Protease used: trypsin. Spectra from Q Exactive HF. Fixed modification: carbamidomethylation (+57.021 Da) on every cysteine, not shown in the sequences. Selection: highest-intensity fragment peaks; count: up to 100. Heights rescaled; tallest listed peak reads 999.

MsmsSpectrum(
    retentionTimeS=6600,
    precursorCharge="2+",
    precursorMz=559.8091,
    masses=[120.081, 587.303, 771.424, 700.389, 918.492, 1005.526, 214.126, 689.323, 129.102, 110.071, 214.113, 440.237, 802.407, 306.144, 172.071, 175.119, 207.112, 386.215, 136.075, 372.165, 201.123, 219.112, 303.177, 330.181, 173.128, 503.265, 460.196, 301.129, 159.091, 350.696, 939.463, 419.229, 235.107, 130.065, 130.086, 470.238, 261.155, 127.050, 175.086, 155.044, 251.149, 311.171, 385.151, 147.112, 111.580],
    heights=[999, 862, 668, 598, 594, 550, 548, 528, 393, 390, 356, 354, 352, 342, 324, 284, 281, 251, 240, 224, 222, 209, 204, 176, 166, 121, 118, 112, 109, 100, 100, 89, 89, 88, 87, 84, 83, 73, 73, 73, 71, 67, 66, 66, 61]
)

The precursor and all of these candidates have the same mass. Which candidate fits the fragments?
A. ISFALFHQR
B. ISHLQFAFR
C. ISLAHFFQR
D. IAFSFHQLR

ISFALFHQR, choice A. Compare the matched b and y ions: 13 for A, 5 for B, 6 for C and 6 for D.

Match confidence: confident
Matched peaks: 110.07 imm(H), 120.08 imm(F), 173.13 a2, 175.12 y1, 201.12 b2, 207.11 SF-CO internal, 219.11 FA internal, 235.11 SF internal, 303.18 y2, 306.14 SFA internal, 330.18 b3-H2O, 350.70 y5²⁺, 386.22 y6²⁺, 419.23 b4, 440.24 y3, 503.27 y8²⁺, 587.30 y4, 700.39 y5, 771.42 y6, 918.49 y7, 1005.53 y8